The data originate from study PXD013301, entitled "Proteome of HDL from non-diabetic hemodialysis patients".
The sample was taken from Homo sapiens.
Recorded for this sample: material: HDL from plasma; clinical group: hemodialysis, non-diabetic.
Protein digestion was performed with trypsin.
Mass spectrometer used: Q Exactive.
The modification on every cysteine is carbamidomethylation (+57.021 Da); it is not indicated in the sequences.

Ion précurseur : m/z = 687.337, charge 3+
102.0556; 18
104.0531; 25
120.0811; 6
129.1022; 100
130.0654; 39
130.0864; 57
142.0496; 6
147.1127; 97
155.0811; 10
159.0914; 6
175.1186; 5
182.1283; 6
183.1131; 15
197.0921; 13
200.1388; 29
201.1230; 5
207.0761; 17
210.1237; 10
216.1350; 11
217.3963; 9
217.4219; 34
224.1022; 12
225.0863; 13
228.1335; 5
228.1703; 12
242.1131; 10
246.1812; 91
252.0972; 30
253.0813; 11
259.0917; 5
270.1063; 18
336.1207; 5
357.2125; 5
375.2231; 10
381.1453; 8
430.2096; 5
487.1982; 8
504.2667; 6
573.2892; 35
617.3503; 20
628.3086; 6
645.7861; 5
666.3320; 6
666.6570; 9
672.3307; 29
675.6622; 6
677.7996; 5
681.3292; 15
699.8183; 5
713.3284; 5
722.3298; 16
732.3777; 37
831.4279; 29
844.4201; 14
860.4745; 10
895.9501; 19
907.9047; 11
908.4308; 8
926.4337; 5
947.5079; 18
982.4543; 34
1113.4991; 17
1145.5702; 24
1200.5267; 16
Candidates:
1. ETASLRQ(deam)EM(ox)HKDLEEVK (70%)
2. ETASLR(cit)QEM(ox)HKDLEEVK (5%)
3. anything else (25%)
Localization is not certain.
Matched peaks (top candidate): {"129.10": "y1-18", "147.11": "y1", "246.18": "y2", "130.09": "y1-17", "732.38": "y6", "104.05": "M immonium", "617.35": "y5", "102.06": "a1", "1200.53": "b10", "722.33": "b12(2+)", "681.33": "precursor-18(3+)", "228.17": "y2-18", "375.22": "y3", "860.47": "y7", "504.27": "y4", "628.31": "y10-18(2+)", "357.21": "y3-18", "713.33": "b12-18(2+)"}